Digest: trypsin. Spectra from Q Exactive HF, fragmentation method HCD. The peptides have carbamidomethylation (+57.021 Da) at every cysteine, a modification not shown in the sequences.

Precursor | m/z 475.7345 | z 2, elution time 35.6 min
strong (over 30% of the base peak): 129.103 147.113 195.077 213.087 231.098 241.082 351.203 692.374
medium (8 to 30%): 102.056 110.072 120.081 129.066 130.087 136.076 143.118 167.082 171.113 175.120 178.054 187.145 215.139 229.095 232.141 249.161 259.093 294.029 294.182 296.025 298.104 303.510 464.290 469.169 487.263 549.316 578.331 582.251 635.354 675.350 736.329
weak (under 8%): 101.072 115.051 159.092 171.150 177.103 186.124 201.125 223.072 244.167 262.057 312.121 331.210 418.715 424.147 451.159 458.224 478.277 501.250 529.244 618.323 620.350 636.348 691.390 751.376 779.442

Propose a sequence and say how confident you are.
EEGGNLGFK, confident, 99%

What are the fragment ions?
102.056 [a1]; 115.051 [internal-GG]; 120.081 [imm(F)]; 129.103 [y1-H2O]; 130.087 [y1-NH3]; 143.118 [internal-LG-CO]; 147.113 [y1]; 171.113 [internal-LG]; 229.095 [internal-GGN]; 231.098 [a2]; 241.082 [b2-H2O]; 259.093 [b2]; 294.182 [y2]; 298.104 [b3-H2O]; 351.203 [y3]; 464.290 [y4]; 469.169 [b5-H2O]; 578.331 [y5]; 582.251 [b6-H2O]; 618.323 [y6-NH3]; 635.354 [y6]; 675.350 [y7-NH3]; 692.374 [y7]

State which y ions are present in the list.
y1, y2, y3, y4, y5, y6 and y7.

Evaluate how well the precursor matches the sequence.
Theory gives m/z 475.7325; the error is then +4.1 ppm.